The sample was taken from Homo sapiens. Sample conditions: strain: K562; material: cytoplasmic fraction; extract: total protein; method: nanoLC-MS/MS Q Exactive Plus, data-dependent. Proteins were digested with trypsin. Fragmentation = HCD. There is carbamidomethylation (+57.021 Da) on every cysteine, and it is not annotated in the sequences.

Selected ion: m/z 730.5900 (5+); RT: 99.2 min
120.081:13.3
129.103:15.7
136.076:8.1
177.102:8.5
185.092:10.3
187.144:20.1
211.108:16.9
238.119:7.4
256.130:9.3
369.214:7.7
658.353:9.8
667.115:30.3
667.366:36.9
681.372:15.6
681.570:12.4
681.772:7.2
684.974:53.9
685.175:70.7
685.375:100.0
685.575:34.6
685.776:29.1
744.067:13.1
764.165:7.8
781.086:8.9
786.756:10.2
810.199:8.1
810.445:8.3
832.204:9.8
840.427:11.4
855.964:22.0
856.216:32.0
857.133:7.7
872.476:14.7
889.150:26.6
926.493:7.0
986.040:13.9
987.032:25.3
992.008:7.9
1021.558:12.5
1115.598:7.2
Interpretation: [Acetyl]-SVPSALMKQPPIQSTAGAVPVRNEKGEISMEKVK
Estimated confidence: 60%
Also possible: something else 40%
Observed mass: 3647.914 Da
Interpreted peaks:
y1-H2O	129.103
b2-H2O	211.108
y19+++	681.372
y32^5	684.974
y32^5 isotope	685.175
y32^5 2nd isotope	685.375
y32^5 3rd isotope	685.575
y21+++	744.067
y22+++	786.756
y15++	872.476
y25+++	889.150
y18++	986.040
y19++	1021.558
y21++	1115.598